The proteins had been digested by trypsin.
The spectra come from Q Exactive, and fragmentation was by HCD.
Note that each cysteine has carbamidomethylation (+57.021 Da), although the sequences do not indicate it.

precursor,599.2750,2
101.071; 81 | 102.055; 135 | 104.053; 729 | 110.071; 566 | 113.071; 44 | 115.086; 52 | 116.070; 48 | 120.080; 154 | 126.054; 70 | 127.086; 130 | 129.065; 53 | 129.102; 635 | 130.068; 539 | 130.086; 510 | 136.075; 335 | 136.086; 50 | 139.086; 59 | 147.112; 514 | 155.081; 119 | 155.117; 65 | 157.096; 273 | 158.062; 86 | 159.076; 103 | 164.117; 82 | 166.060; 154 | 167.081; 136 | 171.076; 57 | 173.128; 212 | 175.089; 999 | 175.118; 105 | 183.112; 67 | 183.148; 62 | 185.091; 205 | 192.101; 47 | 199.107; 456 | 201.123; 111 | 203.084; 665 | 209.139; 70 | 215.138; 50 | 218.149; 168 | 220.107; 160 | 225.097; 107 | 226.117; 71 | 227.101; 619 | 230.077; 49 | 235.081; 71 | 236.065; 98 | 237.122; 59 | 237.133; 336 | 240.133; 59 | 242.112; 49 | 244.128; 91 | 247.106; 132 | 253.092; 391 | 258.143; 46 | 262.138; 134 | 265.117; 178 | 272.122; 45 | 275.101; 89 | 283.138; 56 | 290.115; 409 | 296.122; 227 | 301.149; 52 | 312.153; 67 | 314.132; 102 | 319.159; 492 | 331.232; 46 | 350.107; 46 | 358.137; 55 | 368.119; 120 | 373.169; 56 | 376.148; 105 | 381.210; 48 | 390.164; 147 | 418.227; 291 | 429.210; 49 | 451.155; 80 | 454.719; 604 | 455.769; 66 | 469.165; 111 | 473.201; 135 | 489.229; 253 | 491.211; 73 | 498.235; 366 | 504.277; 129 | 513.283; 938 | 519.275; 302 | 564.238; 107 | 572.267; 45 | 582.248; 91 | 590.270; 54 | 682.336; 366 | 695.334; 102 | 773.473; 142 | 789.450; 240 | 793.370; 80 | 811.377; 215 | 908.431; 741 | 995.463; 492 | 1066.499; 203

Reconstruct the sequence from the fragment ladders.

Taking the precursor at m/z 599.2750 with its charge of 2+, we get a neutral mass of 1196.535 Da.

y ladder (C-terminus first), start = water + proton (19.018):
y1 147.112: +128.094 = K
y2 262.138: +115.026 = D
y3 319.159: +57.021 = G
y4 418.227: +99.068 = V
y5 519.275: +101.048 = T
y6 682.336: +163.061 = Y
y7 811.377: +129.041 = E
y8 908.431: +97.054 = P
y9 995.463: +87.032 = S
y10 1066.499: +71.036 = A
Going from the last y ion to the whole peptide (MH+): 131.04 = M

b series from the N-terminal end, starting value H+ (1.007):
b2 203.084: +202.077 = a gap that could be A + M, or D + S, or T + T
b3 290.115: +87.031 = S

The peptide assignment is MASPEYTVGDK, for which the calculated mass is 1196.538 Da.

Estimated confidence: 99%
Matched peaks: 102.055 is immonium E | 104.053 is immonium M | 129.102 is y1-H2O | 130.086 is y1-NH3 | 136.075 is immonium Y | 147.112 is y1 | 157.096 is internal VG | 159.076 is internal AS | 167.081 is internal SP-H2O | 173.128 is internal TV-CO | 175.089 is a2 | 183.112 is internal TV-H2O | 185.091 is internal SP | 199.107 is internal PE-CO | 201.123 is internal TV | 203.084 is b2 | 227.101 is internal PE | 237.122 is internal YT-CO | 240.133 is internal TVG-H2O | 244.128 is y2-H2O | 247.106 is internal YT-H2O | 258.143 is internal TVG | 262.138 is y2 | 265.117 is internal YT | 272.122 is internal VGD | 290.115 is b3 | 296.122 is internal SPE-H2O | 301.149 is y3-H2O | 314.132 is internal SPE | 319.159 is y3 | 373.169 is internal TVGD | 390.164 is internal PEY | 418.227 is y4 | 454.719 is y8^2 | 489.229 is y9-H2O^2 | 491.211 is internal PEYT | 498.235 is y9^2 | 519.275 is y5 | 590.270 is prec-H2O^2 | 682.336 is y6 | 793.370 is y7-H2O | 811.377 is y7 | 908.431 is y8 | 995.463 is y9 | 1066.499 is y10